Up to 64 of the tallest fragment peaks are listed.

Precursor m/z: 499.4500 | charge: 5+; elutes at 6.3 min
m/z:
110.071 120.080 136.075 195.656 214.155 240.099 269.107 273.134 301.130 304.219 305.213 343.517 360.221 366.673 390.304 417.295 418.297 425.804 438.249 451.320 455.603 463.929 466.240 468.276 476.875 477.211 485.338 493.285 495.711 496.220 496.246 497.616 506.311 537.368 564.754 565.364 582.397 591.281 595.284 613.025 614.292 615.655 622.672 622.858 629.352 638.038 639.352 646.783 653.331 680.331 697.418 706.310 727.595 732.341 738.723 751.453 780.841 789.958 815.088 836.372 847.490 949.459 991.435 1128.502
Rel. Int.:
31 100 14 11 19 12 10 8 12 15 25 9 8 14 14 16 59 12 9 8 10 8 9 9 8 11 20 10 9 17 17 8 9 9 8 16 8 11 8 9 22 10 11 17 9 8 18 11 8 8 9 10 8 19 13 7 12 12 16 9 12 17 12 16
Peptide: (+304.21)-LFQQIMHYHMQHEQYR
Confidence: 0.99
Modifications: a TMTpro tag on the N-terminus
Matched intensity: 44%
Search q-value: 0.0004
Protein: Vacuolar protein sorting-associated protein 11 homolog (VPS11, Q9H270)
Residues: 688-703
Stretches of unproven order: Q3-M6, H7-Y8, M10-Q11, Q14-R16
Peak labels:
- 466.24: y3
- 595.28: y4
- 732.34: y5
- 366.67: y5++
- 991.44: y7
- 496.22: y7++
- 1128.50: y8
- 564.75: y8++
- 476.88: y10+++
- 418.30: b1
- 565.36: b2
- 706.31: y10-NH3++
- 390.30: a1
- 537.37: a2
- 110.07: Imm-H
- 120.08: Imm-F
- 136.08: Imm-Y
- 305.21: intact tag
- 477.21: y10+++ M+1

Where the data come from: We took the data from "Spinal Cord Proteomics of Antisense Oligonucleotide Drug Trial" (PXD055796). The origin of the sample is Homo sapiens. The sample: run type: fraction series; material: spinal cord tissue; extract: high-pH reversed-phase peptide fraction; fraction: 28. Cleavage enzyme: trypsin. Precursors were fragmented using HCD; instrument: Orbitrap Astral.